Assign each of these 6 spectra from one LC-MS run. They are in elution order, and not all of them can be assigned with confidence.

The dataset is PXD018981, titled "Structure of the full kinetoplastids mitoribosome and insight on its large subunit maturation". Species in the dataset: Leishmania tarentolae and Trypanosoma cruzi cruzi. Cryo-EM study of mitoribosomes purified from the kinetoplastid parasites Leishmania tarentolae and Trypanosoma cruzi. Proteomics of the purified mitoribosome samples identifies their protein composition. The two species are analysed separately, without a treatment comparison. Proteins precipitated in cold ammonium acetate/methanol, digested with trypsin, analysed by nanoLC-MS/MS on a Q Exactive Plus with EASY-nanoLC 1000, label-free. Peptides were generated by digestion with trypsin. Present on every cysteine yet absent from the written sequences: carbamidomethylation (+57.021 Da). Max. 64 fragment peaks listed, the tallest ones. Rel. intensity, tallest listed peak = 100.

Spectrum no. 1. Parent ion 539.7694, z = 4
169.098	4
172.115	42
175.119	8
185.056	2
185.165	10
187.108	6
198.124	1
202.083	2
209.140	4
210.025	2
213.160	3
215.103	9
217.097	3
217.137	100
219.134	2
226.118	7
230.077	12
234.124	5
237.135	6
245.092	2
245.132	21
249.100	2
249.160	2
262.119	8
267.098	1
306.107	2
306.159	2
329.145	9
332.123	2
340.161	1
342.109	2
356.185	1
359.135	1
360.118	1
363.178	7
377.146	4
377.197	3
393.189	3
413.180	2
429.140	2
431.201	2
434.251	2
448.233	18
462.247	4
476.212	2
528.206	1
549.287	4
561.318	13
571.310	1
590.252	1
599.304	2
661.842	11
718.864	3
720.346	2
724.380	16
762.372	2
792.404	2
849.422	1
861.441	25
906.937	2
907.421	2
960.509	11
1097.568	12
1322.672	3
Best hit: MIVDNFNPQHVHYIAAMR
Reliability: confident, 99%
What each peak is: a2 (217.14); y7 (861.44); b2 (245.13); y4 (448.23); y6 (724.38); y5 (561.32); y9 (1097.57); int. DN (230.08); y11^2 (661.84); y8 (960.51); int. IV-CO (185.17); int. VD (215.10); int. VDN (329.15); int. NF (262.12); y1 (175.12); int. PQH (363.18); int. PQ (226.12); int. VD-CO (187.11); int. HV (237.14); int. NF-CO (234.12); int. HV-CO (209.14); int. PQHV (462.25); int. DNF (377.15); y9^2 (549.29); y3 (377.20); y12^2 (718.86); y11 (1322.67); int. IV (213.16); int. VDNF (476.21); int. PQHVH (599.30); y15^2 (906.94); int. PQHVHY (762.37); y13^2 (792.40); y2 (306.16); int. DN-CO (202.08); int. NPQ (340.16); int. PQ-CO (198.12); y14^2 (849.42)

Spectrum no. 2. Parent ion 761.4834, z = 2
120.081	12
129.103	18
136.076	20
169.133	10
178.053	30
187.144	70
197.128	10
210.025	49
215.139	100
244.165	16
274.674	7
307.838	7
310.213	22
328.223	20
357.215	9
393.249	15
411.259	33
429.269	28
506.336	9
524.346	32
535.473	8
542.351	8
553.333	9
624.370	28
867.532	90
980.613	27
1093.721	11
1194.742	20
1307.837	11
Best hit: TIITLLPVVEKAPK
Reliability: probable, 90%
What each peak is: b2 (215.14); y8 (867.53); a2 (187.14); b4-H2O (411.26); b5-H2O (524.35); int. PVVEKA (624.37); b4 (429.27); y9 (980.61); b3-H2O (310.21); b3 (328.22); y11 (1194.74); y1-H2O (129.10); y2 (244.17); y12 (1307.84); b2-H2O (197.13); int. PVVEK (553.33); int. VEK (357.22); b5 (542.35)

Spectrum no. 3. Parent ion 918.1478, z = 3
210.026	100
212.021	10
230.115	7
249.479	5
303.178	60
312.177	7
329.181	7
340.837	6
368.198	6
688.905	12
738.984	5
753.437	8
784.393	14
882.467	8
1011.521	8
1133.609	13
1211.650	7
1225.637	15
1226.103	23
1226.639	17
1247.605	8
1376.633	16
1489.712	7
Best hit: SAAVVERFEEEELLPRIPGTPEQR
Reliability: probable, 90%
What each peak is: y2 (303.18); b12 (1376.63); b22^2 (1225.64); y7 (784.39); y10-NH3 (1133.61); y12^2 (688.91); b11 (1247.61); y17-H2O^2 (1011.52); y13^2 (753.44); y15^2 (882.47); b13 (1489.71); b4 (329.18); b3 (230.12)

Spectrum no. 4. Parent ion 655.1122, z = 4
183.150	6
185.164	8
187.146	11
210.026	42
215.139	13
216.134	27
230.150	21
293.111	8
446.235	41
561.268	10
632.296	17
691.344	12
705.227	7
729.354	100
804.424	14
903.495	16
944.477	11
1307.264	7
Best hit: KYEAQALVTKVLESLSKPADSPSR
Reliability: probable, 90%
What each peak is: y7 (729.35); y4 (446.24); int. SK (216.13); int. TK (230.15); y6 (632.30); b8 (903.50); b7 (804.42); b6 (691.34); y9 (944.48); y5 (561.27); int. YE (293.11)

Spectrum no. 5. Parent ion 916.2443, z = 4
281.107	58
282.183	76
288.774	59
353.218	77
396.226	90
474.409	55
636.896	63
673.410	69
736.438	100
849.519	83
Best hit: APLAIGNVLPLGQITEGCIVCNVEAKVGDRGTIAR
Reliability: possible, 60%
What each peak is: b8 (736.44); int. PLGQ (396.23); b9 (849.52); b4 (353.22); b3 (282.18); y6 (673.41)

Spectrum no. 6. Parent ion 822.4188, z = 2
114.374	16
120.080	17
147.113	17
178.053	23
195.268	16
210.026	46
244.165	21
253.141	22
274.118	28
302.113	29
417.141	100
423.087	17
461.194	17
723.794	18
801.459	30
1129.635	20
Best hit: DWDVVEVPFELAPK
Reliability: probable, 90%
What each peak is: b3 (417.14); y7 (801.46); b2 (302.11); a2 (274.12); y2 (244.17); imm. F (120.08); y1 (147.11)